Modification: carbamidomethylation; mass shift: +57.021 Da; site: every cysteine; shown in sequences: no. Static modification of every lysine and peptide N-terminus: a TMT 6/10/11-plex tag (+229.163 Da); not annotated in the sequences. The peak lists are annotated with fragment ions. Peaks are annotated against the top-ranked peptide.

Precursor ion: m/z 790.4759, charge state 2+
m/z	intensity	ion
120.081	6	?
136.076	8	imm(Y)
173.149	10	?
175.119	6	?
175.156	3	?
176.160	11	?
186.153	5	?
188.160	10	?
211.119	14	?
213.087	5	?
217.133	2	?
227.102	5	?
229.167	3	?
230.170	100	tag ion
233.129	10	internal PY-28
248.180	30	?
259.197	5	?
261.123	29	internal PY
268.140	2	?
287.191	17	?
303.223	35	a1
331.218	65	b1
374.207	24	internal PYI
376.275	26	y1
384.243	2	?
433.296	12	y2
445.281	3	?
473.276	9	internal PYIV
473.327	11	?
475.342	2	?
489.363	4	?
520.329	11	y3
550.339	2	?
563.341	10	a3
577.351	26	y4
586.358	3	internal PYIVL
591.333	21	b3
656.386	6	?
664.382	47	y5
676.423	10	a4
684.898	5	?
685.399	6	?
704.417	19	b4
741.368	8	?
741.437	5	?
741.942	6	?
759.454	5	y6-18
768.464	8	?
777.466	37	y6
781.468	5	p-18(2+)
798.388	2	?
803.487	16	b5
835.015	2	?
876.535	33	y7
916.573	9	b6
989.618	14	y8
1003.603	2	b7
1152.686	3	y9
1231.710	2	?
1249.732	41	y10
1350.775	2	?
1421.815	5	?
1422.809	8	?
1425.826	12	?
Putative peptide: TPYIVLSGSGK, almost certain, 99%
Mods: only the fixed ones | Formula: C67[13C]8H124N14[15N]2O20 | Error: -0.9 ppm | Intensity explained: 73% | Cleavages seen: 10 of 10 | Protein's organism: Homo sapiens | Measured neutral mass: 1578.937 Da | Residues whose order the peaks leave open: none

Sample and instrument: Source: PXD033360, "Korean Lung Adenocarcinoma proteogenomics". The sample under study is from Homo sapiens. Conditions of this sample: material: lung tissue; clinical group: never-smoker lung adenocarcinoma without EGFR or ALK alteration; extract: tryptic peptides, high-pH reversed-phase fraction, global proteome; fraction: 23. Protease used: trypsin. Instrument = Q Exactive; fragmentation = HCD.